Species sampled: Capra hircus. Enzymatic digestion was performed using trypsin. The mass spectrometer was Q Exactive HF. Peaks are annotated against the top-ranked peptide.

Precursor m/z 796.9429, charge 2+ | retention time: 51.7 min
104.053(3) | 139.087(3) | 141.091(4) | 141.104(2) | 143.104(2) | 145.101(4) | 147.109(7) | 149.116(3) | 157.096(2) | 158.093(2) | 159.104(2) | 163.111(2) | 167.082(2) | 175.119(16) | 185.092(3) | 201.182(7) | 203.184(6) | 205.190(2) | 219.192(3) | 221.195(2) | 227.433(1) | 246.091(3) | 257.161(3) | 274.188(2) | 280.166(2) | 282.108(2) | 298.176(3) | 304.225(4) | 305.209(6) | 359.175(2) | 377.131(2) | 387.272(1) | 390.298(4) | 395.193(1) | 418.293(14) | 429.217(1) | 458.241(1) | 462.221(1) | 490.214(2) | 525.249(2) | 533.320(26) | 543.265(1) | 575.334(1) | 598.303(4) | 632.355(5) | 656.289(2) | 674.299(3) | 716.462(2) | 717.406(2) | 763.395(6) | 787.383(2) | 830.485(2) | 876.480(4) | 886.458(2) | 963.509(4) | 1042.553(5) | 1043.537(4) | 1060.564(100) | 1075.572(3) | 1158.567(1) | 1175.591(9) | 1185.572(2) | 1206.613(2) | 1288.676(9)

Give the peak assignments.
175.119 -> y1 +R, 274.188 -> y2 +V, 387.272 -> y3 +I, 575.334 -> y5 +GM, 632.355 -> y6 +G, 763.395 -> y7 +M, 876.480 -> y8 +I, 963.509 -> y9 +S, 1060.564 -> y10 +P, 1175.591 -> y11 +D, 418.293 -> b1 +[iTRAQ8plex]-I, 533.320 -> b2 +D, 717.406 -> b4 +PS, 830.485 -> b5 +I, 1075.572 -> b8 +MGG, 1206.613 -> b9 +M, 158.093 -> y1-17, 257.161 -> y2-17, 1042.553 -> y10-18, 1043.537 -> y10-17, 1158.567 -> y11-17, 390.298 -> a1, 157.096 -> int. PS-28, 167.082 -> int. PS-18, 185.092 -> int. PS, 246.091 -> int. MGG, 280.166 -> int. PSI-18, 298.176 -> int. PSI, 359.175 -> int. IMGG, 377.131 -> int. MGGM, 429.217 -> int. PSIM, 104.053 -> M immonium

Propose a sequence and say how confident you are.
[iTRAQ8plex]-IDPSIMGGMIVR
Reliability: very high
Also possible: none in contention

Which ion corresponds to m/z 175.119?
At m/z 175.119 the ion is y1, which denotes the last residue (R), charge 1+.

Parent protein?
ATP synthase peripheral stalk subunit OSCP, mitochondrial (ATP5PO, A0A8C2NCS2), residues 177 to 188.

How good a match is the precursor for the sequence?
Taking 796.9439 as the calculated m/z, the error equals -1.3 ppm.